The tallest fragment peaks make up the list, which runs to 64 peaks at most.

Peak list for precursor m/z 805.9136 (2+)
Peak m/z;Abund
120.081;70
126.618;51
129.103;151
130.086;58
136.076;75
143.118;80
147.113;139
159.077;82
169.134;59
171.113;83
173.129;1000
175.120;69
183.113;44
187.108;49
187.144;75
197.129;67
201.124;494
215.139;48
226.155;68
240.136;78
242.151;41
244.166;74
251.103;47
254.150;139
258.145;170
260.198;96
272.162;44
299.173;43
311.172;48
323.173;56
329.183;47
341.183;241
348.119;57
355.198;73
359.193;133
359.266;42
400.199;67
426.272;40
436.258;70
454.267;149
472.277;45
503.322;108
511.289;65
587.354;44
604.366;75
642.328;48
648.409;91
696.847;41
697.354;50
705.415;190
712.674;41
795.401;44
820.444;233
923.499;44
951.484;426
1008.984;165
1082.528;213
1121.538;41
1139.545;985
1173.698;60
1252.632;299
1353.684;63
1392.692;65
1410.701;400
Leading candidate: TVGTLGMMDTTGSVLK
ID confidence: 0.99
Other possibilities: none close
Modified residues: none
Elemental formula: C67H119N17O24S2
Monoisotopic mass: 1609.8055 Da
Error: +4.4 ppm
Matched intensity: 82%
Backbone bonds with an ion: 13 of 15
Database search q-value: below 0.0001
Source protein: Probable threonine protease PRSS50 (Prss50, Q8BLH5)
Residues whose order the peaks leave open: T1-V2, G12-S13
Peak labels:
y1-18: 129.103
y1-17: 130.086
internal-LG-28: 143.118
y1: 147.113
internal-GT: 159.077
internal-LG: 171.113
a2: 173.129
b2-18: 183.113
internal-SV: 187.108
internal-TL-28: 187.144
internal-TL-18: 197.129
b2: 201.124
internal-TL: 215.139
b3-18: 240.136
internal-GTL-18: 254.150
b3: 258.145
y2: 260.198
internal-GTL: 272.162
internal-GTLG: 329.183
b4-18: 341.183
b4: 359.193
y3: 359.266
b5-18: 454.267
b5: 472.277
y5: 503.322
b6-18: 511.289
y6: 604.366
b7-18: 642.328
y14-18^2: 696.847
y14-18^2 iso1: 697.354
y7: 705.415
y8: 820.444
y9: 951.484
y10: 1082.528
y11-18: 1121.538
y11: 1139.545
y12: 1252.632
y13: 1353.684
y14-18: 1392.692
y14: 1410.701

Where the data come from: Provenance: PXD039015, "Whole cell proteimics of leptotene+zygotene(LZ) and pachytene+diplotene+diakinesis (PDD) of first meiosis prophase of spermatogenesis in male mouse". The material is from Mus musculus. Peptides were generated by digestion with trypsin. Fragmentation by HCD; spectra measured on Q Exactive Plus.